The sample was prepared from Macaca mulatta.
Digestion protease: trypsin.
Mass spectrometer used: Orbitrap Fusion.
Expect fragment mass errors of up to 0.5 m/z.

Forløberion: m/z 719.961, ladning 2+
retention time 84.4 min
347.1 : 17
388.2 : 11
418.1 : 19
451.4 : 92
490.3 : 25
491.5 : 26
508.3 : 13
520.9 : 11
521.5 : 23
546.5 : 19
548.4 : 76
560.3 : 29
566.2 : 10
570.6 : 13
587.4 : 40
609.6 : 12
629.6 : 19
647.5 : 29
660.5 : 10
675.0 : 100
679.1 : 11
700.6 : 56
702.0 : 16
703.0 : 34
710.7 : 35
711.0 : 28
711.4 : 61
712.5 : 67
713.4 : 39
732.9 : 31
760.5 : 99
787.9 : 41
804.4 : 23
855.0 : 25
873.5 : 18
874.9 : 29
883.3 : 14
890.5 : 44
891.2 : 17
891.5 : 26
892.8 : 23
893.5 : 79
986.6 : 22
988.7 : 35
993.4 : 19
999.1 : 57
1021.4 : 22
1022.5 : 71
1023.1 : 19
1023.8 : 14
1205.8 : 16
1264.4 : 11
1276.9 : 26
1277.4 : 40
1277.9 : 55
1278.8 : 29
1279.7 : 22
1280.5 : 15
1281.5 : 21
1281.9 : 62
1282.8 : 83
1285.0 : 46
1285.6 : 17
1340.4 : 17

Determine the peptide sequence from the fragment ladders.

The precursor is at m/z 719.961, its charge is 2+, and its neutral mass is 1437.907 Da.

y-ion series, C-terminus onward, starting at 19.018 (water plus a proton):
y1 451.4: +432.4 = K(+304.21)
y2 566.2: +114.8 = D
y(n) 893.5: +327.3 = an open gap
y(n) 1021.4: +127.9 = Q
Subtracting the last y ion from MH+: 417.5 = L/I with the terminal +304.21

b ions, from the N-terminus, starting at a proton (1.007):
b1 418.1: +417.1 = L/I with the terminal +304.21
b2 546.5: +128.4 = Q
b3 647.5: +101.0 = T
b4 760.5: +113.0 = L/I
b5 873.5: +113.0 = L/I
b6 988.7: +115.2 = D
(MH+ - H2O) less the final b ion: 432.2 = K(+304.21)

The peptide comes out as [TMTpro]-IQTLLDK[TMTpro], calculated mass 1437.905 Da. Telling L from I takes more than these masses.

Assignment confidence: fairly high
Marked peaks:
418.1 b1
451.4 y1
546.5 b2
566.2 y2
629.6 b3-H2O
647.5 b3
711.4 prec-H2O^2
760.5 b4
873.5 b5
893.5 y5
988.7 b6
1021.4 y6